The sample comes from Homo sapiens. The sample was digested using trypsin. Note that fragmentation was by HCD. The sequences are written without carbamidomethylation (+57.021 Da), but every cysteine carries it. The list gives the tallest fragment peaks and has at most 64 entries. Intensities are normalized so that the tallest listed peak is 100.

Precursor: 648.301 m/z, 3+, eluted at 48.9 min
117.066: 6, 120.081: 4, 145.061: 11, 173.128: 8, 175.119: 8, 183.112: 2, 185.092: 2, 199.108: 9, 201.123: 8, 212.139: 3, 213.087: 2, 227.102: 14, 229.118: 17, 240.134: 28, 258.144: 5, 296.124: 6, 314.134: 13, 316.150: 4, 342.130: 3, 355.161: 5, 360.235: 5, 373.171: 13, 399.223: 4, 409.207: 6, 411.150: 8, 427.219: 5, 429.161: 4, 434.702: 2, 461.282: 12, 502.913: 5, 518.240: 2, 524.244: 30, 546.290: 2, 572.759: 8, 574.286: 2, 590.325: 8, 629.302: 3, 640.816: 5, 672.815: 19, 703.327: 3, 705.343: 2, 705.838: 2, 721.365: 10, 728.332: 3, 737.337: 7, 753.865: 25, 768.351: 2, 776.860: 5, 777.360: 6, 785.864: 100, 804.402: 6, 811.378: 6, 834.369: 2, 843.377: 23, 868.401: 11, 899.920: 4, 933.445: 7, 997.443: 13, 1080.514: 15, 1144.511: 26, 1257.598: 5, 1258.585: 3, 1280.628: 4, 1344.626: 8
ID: GSLDPESIFEM[+15.9949]METGKR, probability 95%
Elemental formula: C81H131N21O30S2
Cleavages seen: 14 of 16
Source protein: Exosome complex component RRP42 (EXOSC7, Q15024)
Residues: 245-261
Measured neutral mass: 1941.881 Da
What each peak is:
a2 117.066
immonium F 120.081
b2 145.061
int(SL-CO) 173.128
y1 175.119
int(SL-H2O) 183.112
int(DP-CO) 185.092
int(PE-CO) 199.108
int(SL) 201.123
int(DP) 213.087
int(PE) 227.102
int(LD) 229.118
b3-H2O 240.134
b3 258.144
int(PES-H2O) 296.124
int(PES) 314.134
int(SLD) 316.150
int(DPE) 342.130
b4-H2O 355.161
y3 360.235
b4 373.171
int(PESI) 427.219
int(DPES) 429.161
y7++ 434.702
y4 461.282
y9++ 572.759
int(PESIF) 574.286
y5 590.325
y10++ 629.302
y11-CH4SO++ 640.816
y11++ 672.815
int(PESIFE) 703.327
y12-CH4SO++ 705.343
y6 721.365
y12-H2O++ 728.332
y12++ 737.337
y13-CH4SO++ 753.865
y13-H2O++ 776.860
y13-H2O++ M+1 777.360
y13++ 785.864
y7-CH4SO 804.402
y14-CH4SO++ 811.378
y14-H2O++ 834.369
y14++ 843.377
y7 868.401
y15++ 899.920
y8-CH4SO 933.445
y8 997.443
y9-CH4SO 1080.514
y9 1144.511
y10 1257.598
y11-CH4SO 1280.628
y11 1344.626